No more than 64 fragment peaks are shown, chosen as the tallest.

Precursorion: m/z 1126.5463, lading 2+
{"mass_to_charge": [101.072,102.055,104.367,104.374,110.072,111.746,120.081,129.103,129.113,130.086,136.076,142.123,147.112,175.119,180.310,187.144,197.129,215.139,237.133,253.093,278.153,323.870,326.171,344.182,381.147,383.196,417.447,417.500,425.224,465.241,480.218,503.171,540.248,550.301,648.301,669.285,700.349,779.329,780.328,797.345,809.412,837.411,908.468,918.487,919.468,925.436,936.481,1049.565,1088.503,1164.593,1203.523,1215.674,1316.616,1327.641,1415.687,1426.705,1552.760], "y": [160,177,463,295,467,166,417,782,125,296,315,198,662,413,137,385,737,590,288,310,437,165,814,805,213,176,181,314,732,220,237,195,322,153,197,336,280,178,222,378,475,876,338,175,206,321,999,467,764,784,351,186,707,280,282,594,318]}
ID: LTELGADHVIDYKQEDFMK
Certainty: 99%
Formula: C100H154N24O33S
Monoisotopic mass: 2251.0831 Da
Backbone bonds with an ion: 14 of 18
Protein match: Chlorophyll synthesis pathway protein BchC (L490_0932, A0ABR4RH52)
Position in protein: 194-212
Peak assignments: {"147.112": "y1 +K", "278.153": "y2 +M", "425.224": "y3 +F", "540.248": "y4 +D", "669.285": "y5 +E", "797.345": "y6 +Q", "925.436": "y7 +K", "1088.503": "y8 +Y", "1203.523": "y9 +D", "1316.616": "y10 +I", "1415.687": "y11 +V", "1552.760": "y12 +H", "215.139": "b2 +LT", "344.182": "b3 +E", "700.349": "b7", "837.411": "b8 +H", "936.481": "b9 +V", "1049.565": "b10 +I", "1164.593": "b11 +D", "1327.641": "b12 +Y", "129.103": "y1-H2O", "130.086": "y1-NH3", "779.329": "y6-H2O", "780.328": "y6-NH3", "197.129": "b2-H2O", "326.171": "b3-H2O", "187.144": "a2", "809.412": "a8", "237.133": "HV internal", "253.093": "DH internal", "101.072": "imm(Q)", "102.055": "imm(E)", "110.072": "imm(H)", "120.081": "imm(F)", "136.076": "imm(Y)"}

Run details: organism=Bordetella bronchiseptica. Recorded for this sample: material: cells; medium: Stainer-Scholte medium. Cleavage enzyme: trypsin. For these measurements the instrument was Q Exactive.